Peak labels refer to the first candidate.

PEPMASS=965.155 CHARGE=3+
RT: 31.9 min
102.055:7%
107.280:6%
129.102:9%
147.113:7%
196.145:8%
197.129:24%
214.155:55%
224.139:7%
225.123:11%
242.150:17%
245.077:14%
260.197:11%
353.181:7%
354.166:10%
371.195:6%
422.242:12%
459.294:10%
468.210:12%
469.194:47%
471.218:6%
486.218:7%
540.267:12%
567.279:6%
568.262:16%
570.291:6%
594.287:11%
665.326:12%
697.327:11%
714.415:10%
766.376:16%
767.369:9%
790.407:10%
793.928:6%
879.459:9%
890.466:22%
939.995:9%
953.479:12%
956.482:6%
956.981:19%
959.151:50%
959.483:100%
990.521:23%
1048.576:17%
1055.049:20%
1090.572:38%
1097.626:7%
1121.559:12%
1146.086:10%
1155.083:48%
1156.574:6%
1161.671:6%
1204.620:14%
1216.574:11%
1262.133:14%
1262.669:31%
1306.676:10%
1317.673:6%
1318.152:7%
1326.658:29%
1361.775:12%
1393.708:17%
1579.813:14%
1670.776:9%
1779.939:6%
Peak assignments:
imm(E): 102.055
y1-H2O: 129.102
y1: 147.113
a2: 214.155
b2-H2O: 224.139
b2-NH3: 225.123
b2: 242.150
int. ED: 245.077
b3-H2O: 353.181
b3-NH3: 354.166
b3: 371.195
y3: 422.242
b4-H2O: 468.210
b4-NH3: 469.194
b4: 486.218
b5-H2O: 567.279
b5-NH3: 568.262
y5: 594.287
y6: 665.326
y7: 766.376
b7-H2O: 767.369
y15²⁺: 790.407
y8: 879.459
y17²⁺: 890.466
y18²⁺: 939.995
precursor-H2O³⁺: 959.151
precursor-NH3³⁺: 959.483
y19²⁺: 990.521
y20²⁺: 1055.049
y21²⁺: 1090.572
y10: 1121.559
y22-H2O²⁺: 1146.086
y22²⁺: 1155.083
y23²⁺: 1204.620
y24²⁺: 1262.133
y12: 1306.676
y25-NH3²⁺: 1318.152
y25²⁺: 1326.658
y13: 1393.708
y15: 1579.813
y17: 1779.939
Best match: QIEDVEAETVSISVSGKNQLTAGDFQK
How sure: confident
Calculated monoisotopic mass: 2892.4353 Da | Intensity explained: 75% | Bond coverage: 19 of 26 | Protein: DNA-directed RNA polymerase subunit alpha (rpoA, F0RF18) | Location: 91-117 | Organism: Cellulophaga lytica | Neutral mass: 2892.443 Da

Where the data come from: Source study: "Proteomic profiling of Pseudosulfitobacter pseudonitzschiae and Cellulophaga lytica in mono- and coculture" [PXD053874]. Organisms in this study: Cellulophaga lytica and Pseudosulfitobacter pseudonitzschiae. The sample: material: cells from agar colonies; medium: RMAR agar (1.2% agar). Proteins were digested with trypsin. Tandem mass spectra were obtained on Orbitrap Exploris 480 by means of HCD fragmentation.